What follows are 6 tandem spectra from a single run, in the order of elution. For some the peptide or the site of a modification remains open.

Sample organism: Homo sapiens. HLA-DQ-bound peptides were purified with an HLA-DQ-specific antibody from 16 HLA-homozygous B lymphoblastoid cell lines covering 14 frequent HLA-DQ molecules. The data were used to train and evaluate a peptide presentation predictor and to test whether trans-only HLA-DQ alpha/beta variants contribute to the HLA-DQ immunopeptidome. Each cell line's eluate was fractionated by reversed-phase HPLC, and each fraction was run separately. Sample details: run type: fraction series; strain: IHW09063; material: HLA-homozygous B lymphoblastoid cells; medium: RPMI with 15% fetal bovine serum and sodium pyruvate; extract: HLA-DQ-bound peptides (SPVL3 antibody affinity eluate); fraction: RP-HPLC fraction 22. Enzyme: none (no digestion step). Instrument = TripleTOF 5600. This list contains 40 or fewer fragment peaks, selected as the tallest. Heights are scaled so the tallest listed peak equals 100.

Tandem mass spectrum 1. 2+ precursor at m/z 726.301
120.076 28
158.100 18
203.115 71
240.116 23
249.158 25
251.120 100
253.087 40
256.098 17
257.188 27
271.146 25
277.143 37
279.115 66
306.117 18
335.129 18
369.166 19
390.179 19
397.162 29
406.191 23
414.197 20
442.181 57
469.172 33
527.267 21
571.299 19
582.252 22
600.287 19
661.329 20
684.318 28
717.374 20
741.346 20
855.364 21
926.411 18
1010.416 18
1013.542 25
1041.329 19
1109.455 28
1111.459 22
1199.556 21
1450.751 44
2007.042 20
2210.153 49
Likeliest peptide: FMYLEGNADSAM[+15.9949]S [very high, 98%]
PTMs: oxidation on M12; Calculated mass: 1450.5745 Da; Bonds covered: 7 of 12; Residues whose order the peaks leave open: F1-M2, L4-E5, D9-A11, M12-S13
What each peak is: 253.087 [y2]; 1010.416 [y10]; 279.115 [b2]; 442.181 [b3]; 684.318 [b5]; 741.346 [b6]; 855.364 [b7]; 926.411 [b8]; 306.117 [y3-H2O]; 1111.459 [b10-NH3]; 120.076 [a1]; 251.120 [a2]; 414.197 [a3]

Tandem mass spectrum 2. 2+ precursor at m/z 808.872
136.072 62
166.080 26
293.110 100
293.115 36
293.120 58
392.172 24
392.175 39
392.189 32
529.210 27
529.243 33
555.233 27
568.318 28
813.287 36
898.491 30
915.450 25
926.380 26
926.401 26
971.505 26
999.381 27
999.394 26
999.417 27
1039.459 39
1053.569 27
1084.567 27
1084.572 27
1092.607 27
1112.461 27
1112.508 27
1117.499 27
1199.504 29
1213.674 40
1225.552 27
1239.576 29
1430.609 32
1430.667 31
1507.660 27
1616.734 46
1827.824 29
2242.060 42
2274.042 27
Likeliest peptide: YEVLLCVQDHDDPA [high, 90%]
PTMs: none; Calculated mass: 1615.7188 Da; Bonds covered: 5 of 13; Residues whose order the peaks leave open: Y1-E2, C6-D12, P13-A14
What each peak is: 999.381 [y9]; 1112.461 [y10]; 1225.552 [y11]; 293.115 [b2]; 392.175 [b3]; 1430.609 [b12]; 136.072 [a1]; 1616.734 [precursor]

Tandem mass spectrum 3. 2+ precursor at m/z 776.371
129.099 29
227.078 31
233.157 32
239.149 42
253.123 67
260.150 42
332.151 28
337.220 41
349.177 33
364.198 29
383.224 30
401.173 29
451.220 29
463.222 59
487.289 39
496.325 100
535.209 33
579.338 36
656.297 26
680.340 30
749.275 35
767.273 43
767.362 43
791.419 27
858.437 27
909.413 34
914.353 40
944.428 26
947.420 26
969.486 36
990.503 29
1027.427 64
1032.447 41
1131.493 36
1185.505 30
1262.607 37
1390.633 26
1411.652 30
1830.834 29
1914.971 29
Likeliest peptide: unidentified

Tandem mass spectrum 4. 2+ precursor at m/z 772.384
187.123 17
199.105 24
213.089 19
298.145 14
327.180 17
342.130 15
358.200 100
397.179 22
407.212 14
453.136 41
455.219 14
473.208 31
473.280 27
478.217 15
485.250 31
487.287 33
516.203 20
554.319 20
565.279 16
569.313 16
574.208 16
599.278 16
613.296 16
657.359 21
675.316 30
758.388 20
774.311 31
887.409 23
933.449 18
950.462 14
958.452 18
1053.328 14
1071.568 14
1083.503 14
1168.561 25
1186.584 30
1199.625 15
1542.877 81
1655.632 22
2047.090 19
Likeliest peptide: VDSQDQTLALDPEL [high, 90%]
PTMs: none; Calculated mass: 1542.7413 Da; Bonds covered: 5 of 13; Residues whose order the peaks leave open: V1-T7, P12-L14
What each peak is: 358.200 [y3]; 473.208 [y4]; 657.359 [y6]; 774.311 [b7]; 887.409 [b8]; 958.452 [b9]; 1071.568 [b10]; 1186.584 [b11]; 455.219 [y4-H2O]; 1168.561 [b11-H2O]; 342.130 [int DPE]

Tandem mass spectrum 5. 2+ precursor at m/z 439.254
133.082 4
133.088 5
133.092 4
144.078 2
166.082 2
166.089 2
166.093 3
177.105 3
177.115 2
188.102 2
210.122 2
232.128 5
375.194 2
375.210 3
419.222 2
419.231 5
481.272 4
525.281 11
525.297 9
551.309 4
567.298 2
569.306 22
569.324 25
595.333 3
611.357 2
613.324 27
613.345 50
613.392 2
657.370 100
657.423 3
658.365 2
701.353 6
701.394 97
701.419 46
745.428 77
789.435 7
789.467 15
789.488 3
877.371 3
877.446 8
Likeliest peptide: unidentified

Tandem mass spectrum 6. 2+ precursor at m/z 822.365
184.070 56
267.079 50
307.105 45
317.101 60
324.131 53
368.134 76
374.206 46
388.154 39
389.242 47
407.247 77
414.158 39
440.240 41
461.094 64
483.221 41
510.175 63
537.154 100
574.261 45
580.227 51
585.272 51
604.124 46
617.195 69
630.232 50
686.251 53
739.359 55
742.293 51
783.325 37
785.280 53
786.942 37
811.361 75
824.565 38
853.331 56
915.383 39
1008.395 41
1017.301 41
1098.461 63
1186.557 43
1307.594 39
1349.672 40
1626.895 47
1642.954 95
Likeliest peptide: PPPPQEANPVYM[+15.9949]CGE-[-0.9840] [low, 55%]; else MDISTGHMILSYM[+15.9949]E [very low, 10%]
The fragments do not clearly separate these candidates.
What each peak is, assuming the first: 307.105 [y3]; 617.195 [y5]